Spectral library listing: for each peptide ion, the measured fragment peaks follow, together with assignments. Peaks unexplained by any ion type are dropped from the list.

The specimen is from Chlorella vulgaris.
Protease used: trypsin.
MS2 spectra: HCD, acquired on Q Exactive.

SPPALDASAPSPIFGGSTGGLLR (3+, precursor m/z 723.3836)
120.081,"100" Imm-F
141.102,"10" internal PA-28
143.117,"14" internal GL-28
157.097,"24" a2
159.077,"9" internal AS
167.081,"15" b2-18
169.097,"16" internal PA
171.112,"12" internal GL
175.119,"30" y1
183.149,"36" internal PI-28
185.092,"30" b2
187.071,"9" internal DA
205.097,"9" internal FG
211.143,"16" internal PI
282.144,"10" b3
515.330,"21" y5
616.371,"14" y6
703.412,"9" y7
739.358,"10" b8
760.431,"31" y8
792.386,"19" b9-18
810.396,"33" b9
817.452,"85" y9
964.519,"64" y10
976.472,"28" b11-18
994.484,"21" b11
1077.591,"9" y11
1174.649,"10" y12
1204.606,"11" b13
Match probability: 0.99

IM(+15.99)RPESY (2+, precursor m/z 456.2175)
112.087,"6" Imm-R-17
136.076,"99" Imm-Y
182.081,"76" y1
197.128,"9" b2-64
199.107,"9" internal PE-28
227.102,"14" internal PE
251.102,"6" y2-18
254.160,"9" internal RP
261.126,"6" b2
269.113,"32" y2
304.143,"8" internal M(+15.99)R
314.134,"6" internal PES
322.165,"13" b5(2+)
353.229,"14" b3-64
365.681,"7" b6(2+)
417.227,"11" b3
424.219,"15" p-64(2+)
470.233,"6" internal RPES
495.208,"14" y4
530.235,"10" internal M(+15.99)RPE
579.324,"31" b5-64
643.322,"30" b5
651.309,"54" y5
666.356,"21" b6-64
712.342,"6" b6-18
730.352,"20" b6
734.345,"100" y6-64
780.330,"9" y6-18
798.344,"70" y6
Match probability: 0.98